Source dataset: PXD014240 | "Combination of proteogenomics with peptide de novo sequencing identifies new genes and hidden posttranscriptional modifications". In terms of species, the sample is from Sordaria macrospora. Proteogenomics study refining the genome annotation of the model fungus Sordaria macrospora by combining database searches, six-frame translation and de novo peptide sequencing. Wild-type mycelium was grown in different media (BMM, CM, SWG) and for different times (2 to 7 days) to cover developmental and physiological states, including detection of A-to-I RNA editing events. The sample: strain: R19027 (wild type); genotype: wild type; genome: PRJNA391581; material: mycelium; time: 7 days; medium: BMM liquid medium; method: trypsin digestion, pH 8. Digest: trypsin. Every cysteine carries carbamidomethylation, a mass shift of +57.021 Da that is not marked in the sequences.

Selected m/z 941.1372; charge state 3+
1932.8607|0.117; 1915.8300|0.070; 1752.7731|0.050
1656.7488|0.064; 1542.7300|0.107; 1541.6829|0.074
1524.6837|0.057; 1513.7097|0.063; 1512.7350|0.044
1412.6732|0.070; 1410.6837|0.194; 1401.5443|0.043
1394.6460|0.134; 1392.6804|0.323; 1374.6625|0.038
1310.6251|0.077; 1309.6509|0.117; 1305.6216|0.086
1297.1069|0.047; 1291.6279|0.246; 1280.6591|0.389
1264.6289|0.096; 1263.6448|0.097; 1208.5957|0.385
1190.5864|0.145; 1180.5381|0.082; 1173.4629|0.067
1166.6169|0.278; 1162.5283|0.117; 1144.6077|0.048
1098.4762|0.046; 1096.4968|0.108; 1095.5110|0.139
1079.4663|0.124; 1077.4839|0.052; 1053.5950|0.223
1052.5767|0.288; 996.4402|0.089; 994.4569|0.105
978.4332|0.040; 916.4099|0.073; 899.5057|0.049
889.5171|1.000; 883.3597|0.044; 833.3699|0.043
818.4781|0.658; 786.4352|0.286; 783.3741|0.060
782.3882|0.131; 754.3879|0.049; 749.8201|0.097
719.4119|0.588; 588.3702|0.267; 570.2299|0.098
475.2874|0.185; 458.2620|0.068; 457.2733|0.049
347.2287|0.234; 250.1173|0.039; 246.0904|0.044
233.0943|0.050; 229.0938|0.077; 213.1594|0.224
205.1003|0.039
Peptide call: VIYGPDHPDTITTMNNYAVMLQSIK
Chance of being right: 99%
Elemental formula: C125H197N31O39S2 | Bonds covered: 16 of 24 | From protein: Clustered mitochondria protein homolog (CLU1, A0A8S8ZTN5) | Species: Sordaria macrospora | Neutral mass: 2820.390 Da | Order not shown by the fragments: V1-I2, Y3-H7, P8-D9, S23-K25
Fragment matches: 347.2287 -> y3 | 475.2874 -> y4 | 588.3702 -> y5 | 719.4119 -> y6 | 818.4781 -> y7 | 889.5171 -> y8 | 1052.5767 -> y9 | 1166.6169 -> y10 | 1280.6591 -> y11 | 1512.7350 -> y13 | 213.1594 -> b2 | 782.3882 -> b7 | 994.4569 -> b9 | 1095.5110 -> b10 | 1208.5957 -> b11 | 1309.6509 -> b12 | 1410.6837 -> b13 | 1932.8607 -> b17 | 457.2733 -> y4-H2O | 458.2620 -> y4-NH3 | 1263.6448 -> y11-NH3 | 1077.4839 -> b10-H2O | 1190.5864 -> b11-H2O | 1291.6279 -> b12-H2O | 1392.6804 -> b13-H2O | 1752.7731 -> b16-NH3 | 1915.8300 -> b17-NH3 | 754.3879 -> a7 | 205.1003 -> int TM-CO | 229.0938 -> int NN | 233.0943 -> int TM | 246.0904 -> int MN